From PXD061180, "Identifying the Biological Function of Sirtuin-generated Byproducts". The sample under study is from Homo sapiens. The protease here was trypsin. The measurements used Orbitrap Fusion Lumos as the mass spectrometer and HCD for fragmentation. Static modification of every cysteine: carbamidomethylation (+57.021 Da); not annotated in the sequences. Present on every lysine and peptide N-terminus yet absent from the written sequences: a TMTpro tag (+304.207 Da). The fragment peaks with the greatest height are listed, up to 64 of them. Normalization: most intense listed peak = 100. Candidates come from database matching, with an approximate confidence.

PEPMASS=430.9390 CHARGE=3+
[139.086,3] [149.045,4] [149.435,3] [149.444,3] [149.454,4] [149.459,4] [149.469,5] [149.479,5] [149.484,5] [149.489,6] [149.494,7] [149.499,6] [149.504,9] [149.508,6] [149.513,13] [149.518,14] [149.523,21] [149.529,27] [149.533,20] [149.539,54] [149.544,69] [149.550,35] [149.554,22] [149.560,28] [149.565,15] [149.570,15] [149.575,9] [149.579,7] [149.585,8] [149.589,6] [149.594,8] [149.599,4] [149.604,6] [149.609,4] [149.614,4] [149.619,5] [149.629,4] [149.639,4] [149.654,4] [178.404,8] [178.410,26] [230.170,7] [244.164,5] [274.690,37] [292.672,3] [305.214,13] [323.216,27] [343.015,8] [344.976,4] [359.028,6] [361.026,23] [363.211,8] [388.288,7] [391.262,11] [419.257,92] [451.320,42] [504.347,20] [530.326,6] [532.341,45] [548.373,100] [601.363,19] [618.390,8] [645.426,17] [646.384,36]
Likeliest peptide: GGGGLPPK
Confidence in the match: moderate, 80%
Fragment ions: y2(2+) = 274.69, intact tag = 305.21, y3(2+) = 323.22, a2 = 391.26, b2 = 419.26, y1 = 451.32, y2 = 548.37, a5 = 618.39, y3 = 645.43, b5 = 646.38